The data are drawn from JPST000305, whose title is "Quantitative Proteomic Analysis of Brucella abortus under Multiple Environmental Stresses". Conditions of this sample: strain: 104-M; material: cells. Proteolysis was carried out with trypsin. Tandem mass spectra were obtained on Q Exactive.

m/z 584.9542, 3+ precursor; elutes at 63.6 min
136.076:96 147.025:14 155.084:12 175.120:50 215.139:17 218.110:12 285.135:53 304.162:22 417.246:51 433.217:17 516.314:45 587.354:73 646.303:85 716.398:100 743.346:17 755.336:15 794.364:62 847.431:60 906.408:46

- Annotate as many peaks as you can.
  175.120 = y(1) +R, 304.162 = y(2) +E, 417.246 = y(3) +I, 516.314 = y(4) +V, 587.354 = y(5) +A, 716.398 = y(6) +E, 847.431 = y(7) +M, 285.135 = b(2) +FH, 646.303 = b(5) +FVD, 743.346 = b(6) +P, 906.408 = b(7) +Y, 136.076 = immonium Y

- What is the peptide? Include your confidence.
  FHFVDPYMEAVIER (confident, 99%)

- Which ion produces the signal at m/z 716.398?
  Identity of m/z 716.398: y(6) - the last 6 residues (EAVIER), charge 1+.

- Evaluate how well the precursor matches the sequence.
  Error in ppm: +3.8 (calculated m/z 584.9520).

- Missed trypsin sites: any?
  Zero.